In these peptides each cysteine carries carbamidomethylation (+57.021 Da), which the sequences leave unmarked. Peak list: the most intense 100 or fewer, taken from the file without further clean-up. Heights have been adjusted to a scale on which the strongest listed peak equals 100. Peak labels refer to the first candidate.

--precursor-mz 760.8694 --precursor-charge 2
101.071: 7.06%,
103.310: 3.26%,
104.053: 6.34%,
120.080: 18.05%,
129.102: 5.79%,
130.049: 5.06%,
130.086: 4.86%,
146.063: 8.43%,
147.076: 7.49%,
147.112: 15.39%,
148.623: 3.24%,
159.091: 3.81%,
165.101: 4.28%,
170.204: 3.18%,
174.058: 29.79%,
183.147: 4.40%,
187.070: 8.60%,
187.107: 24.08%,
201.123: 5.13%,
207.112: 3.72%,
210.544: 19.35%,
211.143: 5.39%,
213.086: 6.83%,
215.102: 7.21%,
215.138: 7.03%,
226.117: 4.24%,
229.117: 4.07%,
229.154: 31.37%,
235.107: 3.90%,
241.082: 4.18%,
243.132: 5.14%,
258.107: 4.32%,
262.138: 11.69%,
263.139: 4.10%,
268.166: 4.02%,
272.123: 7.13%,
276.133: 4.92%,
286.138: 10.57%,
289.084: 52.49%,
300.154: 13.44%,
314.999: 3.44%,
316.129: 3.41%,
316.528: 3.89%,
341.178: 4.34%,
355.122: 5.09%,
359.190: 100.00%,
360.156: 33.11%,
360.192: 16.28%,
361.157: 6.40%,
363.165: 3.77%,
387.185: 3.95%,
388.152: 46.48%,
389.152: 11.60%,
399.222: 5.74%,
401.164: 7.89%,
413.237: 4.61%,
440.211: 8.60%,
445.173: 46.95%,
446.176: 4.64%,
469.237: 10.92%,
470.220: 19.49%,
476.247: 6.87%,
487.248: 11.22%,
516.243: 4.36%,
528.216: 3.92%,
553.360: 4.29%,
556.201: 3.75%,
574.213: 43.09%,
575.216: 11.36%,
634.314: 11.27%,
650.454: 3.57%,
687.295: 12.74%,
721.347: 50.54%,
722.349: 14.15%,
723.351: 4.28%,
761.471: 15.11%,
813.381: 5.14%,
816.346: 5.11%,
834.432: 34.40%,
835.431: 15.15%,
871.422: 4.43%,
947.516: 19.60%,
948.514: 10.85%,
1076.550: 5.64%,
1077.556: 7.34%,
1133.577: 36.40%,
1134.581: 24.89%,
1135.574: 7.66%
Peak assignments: y1 +K 147.112; y2 +D 262.138; y3 +P 359.190; y4 +Q 487.248; y5 +F 634.314; y6 +S 721.347; y7 +I 834.432; y8 +L 947.516; y9 +E 1076.550; y10 +G 1133.577; b1 +(ac)-M 174.058; b2 +D 289.084; b3 +V 388.152; b4 +G 445.173; b5 +E 574.213; b6 +L 687.295; y1-H2O 129.102; y1-NH3 130.086; y3-H2O 341.178; y4-H2O 469.237; y4-NH3 470.220; b5-H2O 556.201; a1 146.063; a3 360.156; GE internal 187.070; DV-CO internal 187.107; IS internal 201.123; SF-CO internal 207.112; PD internal 213.086; DV internal 215.102; EL-CO internal 215.138; QP internal 226.117; SF internal 235.107; EL internal 243.132; DVG internal 272.123; FQ internal 276.133; VGE internal 286.138; GEL internal 300.154; SFQ internal 363.165; VGEL internal 399.222; DVGE internal 401.164; GELI internal 413.237; ISFQ internal 476.247; imm. Q 101.071; imm. M 104.053; imm. F 120.080; y2 isotope 263.139; y3 isotope 360.192; a3 isotope 361.157; b3 isotope 389.152; b4 isotope 446.176; b5 isotope 575.216; y6 isotope 722.349; y6 2nd isotope 723.351; y7 isotope 835.431; y8 isotope 948.514; y9 isotope 1077.556; y10 isotope 1134.581
Best candidate: (ac)-MDVGELISFQPDK (almost certain, 99%)
Modified residues: acetylation on the N-terminus
Molecular formula: C67H105N15O23S
Calculated monoisotopic mass: 1519.7228 Da
Precursor error: +0.9 ppm
Bond coverage: 12 of 12
Precursor neutral mass: 1519.724 Da
Order taken from the database: none

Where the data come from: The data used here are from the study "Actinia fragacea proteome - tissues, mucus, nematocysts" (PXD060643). Organism of origin: Actinia fragacea. Proteins were cut into peptides with trypsin. Acquisition instrument: Q Exactive HF.